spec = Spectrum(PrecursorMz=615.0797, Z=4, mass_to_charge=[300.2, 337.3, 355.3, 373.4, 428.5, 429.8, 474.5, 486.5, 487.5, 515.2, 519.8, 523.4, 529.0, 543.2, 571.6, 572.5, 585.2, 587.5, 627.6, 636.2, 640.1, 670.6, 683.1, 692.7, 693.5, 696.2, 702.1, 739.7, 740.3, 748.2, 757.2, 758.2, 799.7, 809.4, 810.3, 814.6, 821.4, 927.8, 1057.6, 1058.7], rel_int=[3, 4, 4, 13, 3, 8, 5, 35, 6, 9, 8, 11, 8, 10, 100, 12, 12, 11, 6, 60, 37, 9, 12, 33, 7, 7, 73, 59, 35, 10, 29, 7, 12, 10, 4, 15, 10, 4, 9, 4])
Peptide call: QLLGEFEKELEGILLPSDRDR - 0.99
Monoisotopic mass: 2456.2911 Da | Precursor mass error: -0.6 ppm | Intensity explained: 73% | Bonds covered: 12 of 20 | Species: Homo sapiens | Observed mass: 2456.290 Da
Fragment ions: 337.3 (b3-18), 355.3 (b3), 373.4 (y6^2), 429.8 (y7^2), 486.5 (y8^2), 523.4 (b5-18), 543.2 (y4-18 or y9^2), 571.6 (y10^2), 636.2 (y11^2), 640.1 (y16^3), 683.1 (y17^3), 692.7 (y12^2), 702.1 (y18^3), 739.7 (y19^3), 748.2 (y13-18^2 or y13-17^2), 757.2 (y13^2), 821.4 (y14^2), 1057.6 (b9-17), 1058.7 (b9-17 isotope)

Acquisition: The sample was prepared from Homo sapiens. For digestion, trypsin was used. MS instrument: LTQ Orbitrap Velos. Fragment m/z values are accurate only to about 0.5.